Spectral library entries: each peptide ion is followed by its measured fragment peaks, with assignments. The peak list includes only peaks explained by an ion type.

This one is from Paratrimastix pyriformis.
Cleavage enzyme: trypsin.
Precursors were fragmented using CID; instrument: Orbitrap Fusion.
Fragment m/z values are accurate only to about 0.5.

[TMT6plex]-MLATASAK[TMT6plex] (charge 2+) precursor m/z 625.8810
333.3;23% = a1
361.2;75% = b1
376.3;36% = y1
446.3;11% = a2
447.3;28% = y2
474.3;67% = b2
534.3;59% = y3
545.3;78% = b3
605.3;60% = y4
616.8;63% = prec-H2O 2+
646.3;36% = b4
699.3;10% = b5-H2O
706.5;71% = y5
717.4;36% = b5
777.4;100% = y6
804.4;23% = b6
875.5;17% = b7
890.5;76% = y7
Assignment confidence: almost certain, 99%

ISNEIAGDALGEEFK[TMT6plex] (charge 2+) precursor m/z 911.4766
376.3;24% = y1
444.2;15% = b4
523.3;23% = y2
524.3;9% = y2 M+1
557.3;9% = b5
628.3;10% = b6
652.4;29% = y3
781.4;19% = y4
800.3;9% = b8
838.5;100% = y5
853.4;9% = b9-H2O
854.4;12% = b9-NH3
855.4;8% = b9-NH3 M+1
871.4;18% = b9
951.5;32% = y6
967.4;14% = b10-NH3
968.4;9% = b10-NH3 M+1
984.5;22% = b10
1022.6;20% = y7
1137.6;9% = y8
1170.7;8% = b12
1194.7;41% = y9
1265.8;44% = y10
Assignment confidence: almost certain, 99%

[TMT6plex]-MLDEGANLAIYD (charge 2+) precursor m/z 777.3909
297.1;53% = y2
410.2;20% = y3
589.5;7% = b3
594.4;5% = y5
747.4;5% = a5
846.4;7% = b6
960.5;15% = b7
961.3;6% = b7 M+1
1073.6;23% = b8
1144.6;60% = b9
1145.5;6% = b9 M+1
1257.8;100% = b10
1258.7;12% = b10 M+1
Assignment confidence: almost certain, 99%

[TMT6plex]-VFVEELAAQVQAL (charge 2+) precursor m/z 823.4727
331.2;30% = y3
430.3;32% = y4
476.3;10% = b2
558.3;36% = y5
629.2;36% = y6
700.4;18% = y7
833.4;19% = b5
946.6;57% = b6
1017.7;85% = b7
1088.8;70% = b8
1216.8;90% = b9
1315.8;100% = b10
1316.7;16% = b10 M+1
Assignment confidence: almost certain, 99%